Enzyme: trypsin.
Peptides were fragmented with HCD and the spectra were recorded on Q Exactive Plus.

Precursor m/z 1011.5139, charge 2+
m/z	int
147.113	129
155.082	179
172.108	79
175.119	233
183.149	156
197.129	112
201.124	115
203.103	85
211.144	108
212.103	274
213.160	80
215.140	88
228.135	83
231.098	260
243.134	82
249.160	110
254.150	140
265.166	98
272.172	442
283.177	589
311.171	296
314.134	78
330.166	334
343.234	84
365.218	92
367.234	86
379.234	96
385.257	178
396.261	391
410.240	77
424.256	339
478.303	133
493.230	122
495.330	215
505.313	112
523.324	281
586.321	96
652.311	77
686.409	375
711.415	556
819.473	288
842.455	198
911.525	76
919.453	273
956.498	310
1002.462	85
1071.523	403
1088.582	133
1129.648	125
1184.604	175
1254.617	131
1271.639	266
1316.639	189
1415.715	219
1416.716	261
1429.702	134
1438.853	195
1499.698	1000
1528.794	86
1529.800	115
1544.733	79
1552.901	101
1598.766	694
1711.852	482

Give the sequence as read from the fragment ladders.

The precursor is at m/z 1011.5139, its charge is 2+, and its neutral mass is 2021.013 Da.

The y series goes from the C-terminus, and its starting value is water plus a proton (19.018):
y1 175.119: +156.101 = R
y2 272.172: +97.053 = P
y3 385.257: +113.085 = L/I
y(n) 711.415: +326.158 = an unassigned stretch
y(n) 842.455: +131.040 = M
y(n) 956.498: +114.043 = N
y(n) 1071.523: +115.025 = D
y(n) 1184.604: +113.081 = L/I
y(n) 1271.639: +87.035 = S
y(n) 1499.698: +228.059 = C(+125.05)
y(n) 1598.766: +99.068 = V
y(n) 1711.852: +113.086 = L/I
What is left from the last y ion to MH+: 310.17 = an unassigned stretch

b ladder from the N-terminus, baseline proton = 1.007:
b2 155.082: +154.075 = a gap (could be G + P, in either order)
b3 212.103: +57.021 = G
b4 311.171: +99.068 = V
b5 424.256: +113.085 = L/I
b6 523.324: +99.068 = V

So far the sequence reads (154.075 Da)GVLVC[Nethylmaleimide]SLDNM(326.158 Da)LPR, with masses in place of the unread parts. I and L are not distinguished.

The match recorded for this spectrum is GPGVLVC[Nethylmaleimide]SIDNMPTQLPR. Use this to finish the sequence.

154.075 Da is GP, whose residues add up to 154.074.
326.158 Da is PTQ, whose residues add up to 326.159.
The whole peptide comes to 2021.007 Da, against 2021.013 measured.

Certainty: firm
Matched peaks:
175.119,y1
272.172,y2
385.257,y3
711.415,y6
842.455,y7
956.498,y8
1071.523,y9
1184.604,y10
1271.639,y11
1499.698,y12
1598.766,y13
1711.852,y14
155.082,b2
212.103,b3
311.171,b4
424.256,b5
523.324,b6
1254.617,y11-NH3
505.313,b6-H2O
283.177,a4
396.261,a5
495.330,a6
183.149,internal LP-CO
201.124,internal SI
211.144,internal LP
213.160,internal VL
254.150,internal PGV
367.234,internal PGVL
Probably mixed in: TEVYIVC[Nethylmaleimide]TDSVPSEILK (2+, m/z 1011.01): y1 147.113, b2 231.098, b3 330.166, b4 493.230, y6 686.409, y10 1088.582, y11 1316.639, y12 1415.715, y13 1528.794